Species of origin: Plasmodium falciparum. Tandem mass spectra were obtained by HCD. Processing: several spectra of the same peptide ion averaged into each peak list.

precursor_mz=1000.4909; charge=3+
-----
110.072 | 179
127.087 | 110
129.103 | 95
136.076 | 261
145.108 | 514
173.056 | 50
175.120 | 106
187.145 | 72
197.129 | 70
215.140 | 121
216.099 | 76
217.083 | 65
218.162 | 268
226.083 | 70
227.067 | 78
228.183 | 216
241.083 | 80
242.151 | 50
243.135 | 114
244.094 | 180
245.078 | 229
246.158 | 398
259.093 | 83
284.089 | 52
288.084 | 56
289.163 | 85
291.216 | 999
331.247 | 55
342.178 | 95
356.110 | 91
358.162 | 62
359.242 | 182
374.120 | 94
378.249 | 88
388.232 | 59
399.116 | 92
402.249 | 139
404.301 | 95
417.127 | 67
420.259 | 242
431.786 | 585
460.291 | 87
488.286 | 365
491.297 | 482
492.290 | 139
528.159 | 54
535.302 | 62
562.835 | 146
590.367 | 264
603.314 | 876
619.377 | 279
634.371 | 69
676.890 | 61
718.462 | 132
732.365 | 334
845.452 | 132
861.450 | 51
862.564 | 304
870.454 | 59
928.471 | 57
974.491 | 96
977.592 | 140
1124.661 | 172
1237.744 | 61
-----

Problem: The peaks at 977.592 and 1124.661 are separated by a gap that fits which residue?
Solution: Subtraction gives 147.069, which matches the residue mass of phenylalanine (F) (147.068).

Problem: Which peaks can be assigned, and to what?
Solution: 291.216 y1 | 420.259 y2 | 491.297 y3 | 590.367 y4 | 862.564 y5 | 431.786 y5++ | 977.592 y6 | 1124.661 y7 | 562.835 y7++ | 1237.744 y8 | 619.377 y8++ | 676.890 y9++ | 870.454 y12++ | 246.158 b1 | 359.242 b2 | 488.286 b3 | 603.314 b4 | 402.249 y2-H2O | 861.450 y12-H2O++ | 218.162 a1 | 331.247 a2 | 460.291 a3 | 173.056 internal-GD | 215.140 internal-LE-CO | 216.099 internal-DQ-CO | 217.083 internal-ED-CO | 227.067 internal-ED-H2O | 241.083 internal-EE-H2O | 242.151 internal-QL | 243.135 internal-LE | 244.094 internal-DQ | 245.078 internal-ED | 259.093 internal-EE | 288.084 internal-GDD | 356.110 internal-DEE-H2O | 358.162 internal-LED | 374.120 internal-DEE | 388.232 internal-DK(+144.10) | 417.127 internal-EGDD | 535.302 internal-FDK(+144.10) | 634.371 internal-FDK(+144.10)V | 145.108 cleaved tag

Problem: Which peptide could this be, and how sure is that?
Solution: (+144.10)-TLEDQLEGDDEEEDIFDK(+144.10)VAEK(+144.10)
How sure: 99%
Other possibilities: -

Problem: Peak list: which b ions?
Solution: b1, b2, b3 and b4.